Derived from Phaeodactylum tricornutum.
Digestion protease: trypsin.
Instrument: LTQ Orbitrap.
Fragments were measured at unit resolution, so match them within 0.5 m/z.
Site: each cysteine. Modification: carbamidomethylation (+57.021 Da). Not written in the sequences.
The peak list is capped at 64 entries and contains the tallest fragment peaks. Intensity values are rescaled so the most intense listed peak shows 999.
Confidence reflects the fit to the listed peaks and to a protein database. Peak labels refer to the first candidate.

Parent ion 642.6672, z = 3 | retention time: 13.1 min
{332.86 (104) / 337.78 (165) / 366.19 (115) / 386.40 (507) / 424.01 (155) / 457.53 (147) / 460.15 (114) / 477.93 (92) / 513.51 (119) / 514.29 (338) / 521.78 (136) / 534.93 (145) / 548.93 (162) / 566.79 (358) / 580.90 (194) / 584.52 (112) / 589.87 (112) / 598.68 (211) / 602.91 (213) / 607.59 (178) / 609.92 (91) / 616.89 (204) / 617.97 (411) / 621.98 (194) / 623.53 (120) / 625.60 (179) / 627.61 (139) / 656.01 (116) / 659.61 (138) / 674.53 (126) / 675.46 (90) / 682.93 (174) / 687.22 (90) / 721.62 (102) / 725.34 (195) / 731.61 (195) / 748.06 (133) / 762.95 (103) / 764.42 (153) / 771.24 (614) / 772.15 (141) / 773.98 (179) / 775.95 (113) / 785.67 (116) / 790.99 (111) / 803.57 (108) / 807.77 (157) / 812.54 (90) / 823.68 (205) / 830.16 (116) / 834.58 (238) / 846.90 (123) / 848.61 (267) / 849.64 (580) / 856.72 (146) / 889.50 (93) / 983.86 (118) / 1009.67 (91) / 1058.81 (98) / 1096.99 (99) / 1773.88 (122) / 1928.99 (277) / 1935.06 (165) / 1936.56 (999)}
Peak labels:
y3 +PNR 386.40
y5 +GA 514.29
y6 +C 674.53
y6^2 337.78
y7 +G 731.61
y10^2 +VLV 521.78
b8 785.67
b11^2 +VVL 548.93
b12^2 +V 598.68
b16^2 771.24
y8-H2O 812.54
b13-H2O^2 617.97
y4 or b5 457.53
Possible identities:
  AAKEGQAEVVLVGCGAPNR, 0.99
Modified residues: only the fixed ones
Theoretical neutral mass: 1924.9789 Da
Precursor error: +0.5 ppm
Intensity explained: 27%
Cleavages seen: 7 of 18
From protein: Gfo/Idh/MocA-like oxidoreductase N-terminal domain-containing protein (PHATRDRAFT_49287, B7GA38)
Location: 805-823
Protein's organism: Phaeodactylum tricornutum
Precursor neutral mass: 1924.980 Da